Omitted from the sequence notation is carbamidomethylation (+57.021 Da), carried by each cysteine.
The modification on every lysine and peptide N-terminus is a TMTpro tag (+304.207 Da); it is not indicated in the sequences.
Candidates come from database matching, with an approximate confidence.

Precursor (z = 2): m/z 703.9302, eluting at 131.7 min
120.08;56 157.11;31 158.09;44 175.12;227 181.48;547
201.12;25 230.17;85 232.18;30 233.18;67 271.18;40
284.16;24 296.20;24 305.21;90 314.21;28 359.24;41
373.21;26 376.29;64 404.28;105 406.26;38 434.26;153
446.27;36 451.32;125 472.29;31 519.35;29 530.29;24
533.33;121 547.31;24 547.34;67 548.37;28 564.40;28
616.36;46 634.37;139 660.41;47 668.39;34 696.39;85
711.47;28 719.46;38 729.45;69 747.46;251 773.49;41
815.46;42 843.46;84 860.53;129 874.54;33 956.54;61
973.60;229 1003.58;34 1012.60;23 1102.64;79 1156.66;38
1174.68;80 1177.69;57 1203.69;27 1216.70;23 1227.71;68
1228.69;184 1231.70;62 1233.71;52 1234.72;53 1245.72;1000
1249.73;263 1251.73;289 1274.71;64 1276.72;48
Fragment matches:
| m/z | ion |
|---|---|
| 175.12 | y1 |
| 359.24 | y3 |
| 446.27 | y4 |
| 547.31 | y5 |
| 660.41 | y6 |
| 773.49 | y7 |
| 973.60 | y9 |
| 434.26 | b1 |
| 547.34 | b2 |
| 634.37 | b3 |
| 747.46 | b4 |
| 157.11 | y1-H2O |
| 158.09 | y1-NH3 |
| 271.18 | y2-NH3 |
| 530.29 | y5-NH3 |
| 616.36 | b3-H2O |
| 729.45 | b4-H2O |
| 406.26 | a1 |
| 519.35 | a2 |
| 719.46 | a4 |
| 296.20 | ISI-H2O internal |
| 314.21 | ISI internal |
| 373.21 | ITSA internal |
| 305.21 | whole tag |
Proposed peptides:
#1 EISIITSALR 99%
Modified residues: only the fixed ones; Formula: C56[13C]7H112N14[15N]2O19; Calculated mass: 1405.8465 Da; Precursor error: -0.5 ppm; Cleavages seen: 8 of 9; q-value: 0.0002

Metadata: Species in the dataset: Homo sapiens and Mus musculus. Sample details: run type: fraction series; material: hippocampus; tmt channels: wild type and Crbn knockout mice (4 each); fraction: 4. Proteins were subjected to digestion with trypsin. Peptides were fragmented with HCD and the spectra were recorded on Orbitrap Eclipse.